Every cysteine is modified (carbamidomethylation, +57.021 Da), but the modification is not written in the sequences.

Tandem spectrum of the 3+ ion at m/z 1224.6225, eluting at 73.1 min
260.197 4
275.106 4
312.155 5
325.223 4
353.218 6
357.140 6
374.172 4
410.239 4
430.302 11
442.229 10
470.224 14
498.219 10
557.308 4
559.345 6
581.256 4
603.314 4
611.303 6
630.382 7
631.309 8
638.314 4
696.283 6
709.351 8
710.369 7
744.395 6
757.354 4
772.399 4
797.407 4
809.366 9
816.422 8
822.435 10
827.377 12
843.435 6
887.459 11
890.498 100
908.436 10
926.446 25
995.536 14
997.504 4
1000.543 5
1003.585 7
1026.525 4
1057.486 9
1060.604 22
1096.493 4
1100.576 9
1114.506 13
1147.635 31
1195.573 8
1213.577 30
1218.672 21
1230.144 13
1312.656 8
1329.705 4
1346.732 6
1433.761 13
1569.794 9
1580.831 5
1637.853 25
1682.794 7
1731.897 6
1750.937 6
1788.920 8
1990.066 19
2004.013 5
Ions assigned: y2 = 260.197 | internal PVD = 312.155 | internal IPAA = 353.218 | internal PDSG = 357.140 | internal PAAIG = 410.239 | y4 = 430.302 | internal PDSGI = 470.224 | internal PVDAD = 498.219 | internal PAAIGF = 557.308 | y5 = 559.345 | b6-18 = 581.256 | internal PVDADL = 611.303 | y6 = 630.382 | internal PYAEGL = 631.309 | b7-18 = 696.283 | b8-18 = 809.366 | b8 = 827.377 | y8 = 890.498 | b9-18 = 908.436 | b9 = 926.446 | y20(2+) = 995.536 | y9 = 1003.585 | b10 = 1057.486 | y10 = 1060.604 | b11-18 = 1096.493 | b11 = 1114.506 | y11 = 1147.635 | b12-18 = 1195.573 | b12 = 1213.577 | y12 = 1218.672 | y25(2+) = 1230.144 | y13-17 = 1329.705 | y13 = 1346.732 | y14 = 1433.761 | y15 = 1580.831 | y16 = 1637.853 | b17 = 1682.794 | y17 = 1750.937 | y20 = 1990.066
Candidate: ESPVDADLVMGVPDSGIPAAIGFSQASGIPYAEGLIK (99%)
PTMs: none
Elemental formula: C164H259N39O54S
Calculated monoisotopic mass: 3670.8440 Da
Matched intensity: 77%
Backbone bonds with an ion: 20 of 36
Source protein: Amidophosphoribosyltransferase (purF, Q55621)
Protein positions: 303-339
Neutral mass: 3670.846 Da

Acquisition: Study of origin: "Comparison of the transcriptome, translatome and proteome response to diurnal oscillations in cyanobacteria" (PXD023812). The origin of the sample is Synechocystis sp. PCC 6803 substr. GT-I. The sample: strain: PCC 6803 substrain GT-I; material: cells; medium: BG-11; setting: turbidostat photobioreactor, artificial day-night light regime, 7% CO2. Digestion enzyme: trypsin. These are HCD spectra acquired on Q Exactive HF.